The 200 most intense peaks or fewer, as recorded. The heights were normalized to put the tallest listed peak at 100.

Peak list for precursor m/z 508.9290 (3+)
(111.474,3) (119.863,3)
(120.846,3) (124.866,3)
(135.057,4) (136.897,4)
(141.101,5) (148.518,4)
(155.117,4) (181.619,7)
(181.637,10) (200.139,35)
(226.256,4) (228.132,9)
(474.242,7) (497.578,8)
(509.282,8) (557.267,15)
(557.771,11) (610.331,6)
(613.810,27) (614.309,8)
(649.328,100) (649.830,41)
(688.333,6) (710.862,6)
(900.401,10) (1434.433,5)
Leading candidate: NIAIGRPDEATRPD (confidence 0.90)
Molecular formula: C63H105N21O23 | Theoretical neutral mass: 1523.7692 Da | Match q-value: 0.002 | Neutral mass: 1523.765 Da
Matched peaks:
688.333	y(6)
900.401	y(8)
557.267	y(10)²⁺
613.810	y(11)²⁺
649.328	y(12)²⁺
228.132	b(2)
200.139	a(2)
557.771	y(10)²⁺+i
614.309	y(11)²⁺+i
649.830	y(12)²⁺+i

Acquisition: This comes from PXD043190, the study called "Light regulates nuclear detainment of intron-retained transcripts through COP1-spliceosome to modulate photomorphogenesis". Taxonomy: Arabidopsis thaliana. Conditions of this sample: genotype: DCS2 overexpression (YFP tag); treatment: immunoprecipitation bait DCS2 (YFP tag). Protease for the digest: trypsin. Note that the data were acquired on Orbitrap Fusion with HCD fragmentation.